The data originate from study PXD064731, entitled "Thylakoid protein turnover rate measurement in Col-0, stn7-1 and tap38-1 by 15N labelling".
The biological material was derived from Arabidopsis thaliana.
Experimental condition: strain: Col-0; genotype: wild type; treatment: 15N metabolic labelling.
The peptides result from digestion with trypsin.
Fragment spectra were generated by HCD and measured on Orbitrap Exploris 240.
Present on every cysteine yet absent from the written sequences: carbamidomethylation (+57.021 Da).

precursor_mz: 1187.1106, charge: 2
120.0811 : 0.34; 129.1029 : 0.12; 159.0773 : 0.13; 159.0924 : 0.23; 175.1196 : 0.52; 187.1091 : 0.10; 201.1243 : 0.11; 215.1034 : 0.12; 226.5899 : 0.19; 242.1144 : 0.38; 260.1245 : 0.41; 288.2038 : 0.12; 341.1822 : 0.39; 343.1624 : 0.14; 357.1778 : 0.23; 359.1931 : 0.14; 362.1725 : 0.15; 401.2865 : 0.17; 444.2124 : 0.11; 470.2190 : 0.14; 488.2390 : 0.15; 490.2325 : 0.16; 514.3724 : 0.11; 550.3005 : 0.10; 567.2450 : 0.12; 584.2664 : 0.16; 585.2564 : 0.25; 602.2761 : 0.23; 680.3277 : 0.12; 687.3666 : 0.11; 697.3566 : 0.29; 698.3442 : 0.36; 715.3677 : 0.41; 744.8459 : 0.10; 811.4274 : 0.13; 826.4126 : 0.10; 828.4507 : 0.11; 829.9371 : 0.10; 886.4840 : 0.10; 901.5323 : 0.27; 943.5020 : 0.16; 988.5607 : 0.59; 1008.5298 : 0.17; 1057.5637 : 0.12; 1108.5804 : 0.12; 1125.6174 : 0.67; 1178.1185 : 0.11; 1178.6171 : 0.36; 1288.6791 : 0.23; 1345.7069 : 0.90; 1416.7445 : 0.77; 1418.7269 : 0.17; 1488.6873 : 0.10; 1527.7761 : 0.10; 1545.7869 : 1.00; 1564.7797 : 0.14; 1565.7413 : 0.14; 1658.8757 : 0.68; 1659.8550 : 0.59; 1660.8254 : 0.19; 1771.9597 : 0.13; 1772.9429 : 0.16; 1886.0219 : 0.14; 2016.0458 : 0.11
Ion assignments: 175.1196 is y1 +R, 288.2038 is y2 +L, 401.2865 is y3 +L, 514.3724 is y4 +L, 901.5323 is y7 +WSN, 988.5607 is y8 +S, 1125.6174 is y9 +H, 1288.6791 is y10 +Y, 1345.7069 is y11 +G, 1416.7445 is y12 +A, 1545.7869 is y13 +E, 1658.8757 is y14 +I, 829.9371 is y14++, 1771.9597 is y15 +L, 886.4840 is y15++, 1886.0219 is y16 +N, 943.5020 is y16++, 1057.5637 is y18++ +VE, 159.0773 is b2 +SA, 260.1245 is b3 +T, 359.1931 is b4 +V, 488.2390 is b5 +E, 602.2761 is b6 +N, 715.3677 is b7 +L, 828.4507 is b8 +I, 1108.5804 is y9-NH3, 1527.7761 is y13-H2O, 242.1144 is b3-H2O, 341.1822 is b4-H2O, 470.2190 is b5-H2O, 584.2664 is b6-H2O, 585.2564 is b6-NH3, 697.3566 is b7-H2O, 698.3442 is b7-NH3, 811.4274 is b8-NH3, 687.3666 is a7, 1178.1185 is precursor-H2O++, 1178.6171 is precursor-NH3++, 201.1243 is int TV, 343.1624 is int VEN, 357.1778 is int ENL, 444.2124 is int TVEN, 159.0924 is immonium W
Candidate peptides:
* SATVENLIEAGYHSWSNLLLR: 0.99
Error: -2.4 ppm
Intensity explained: 78%
Bond coverage: 17 of 20
Stretches of unproven order: S1-A2, W15-N17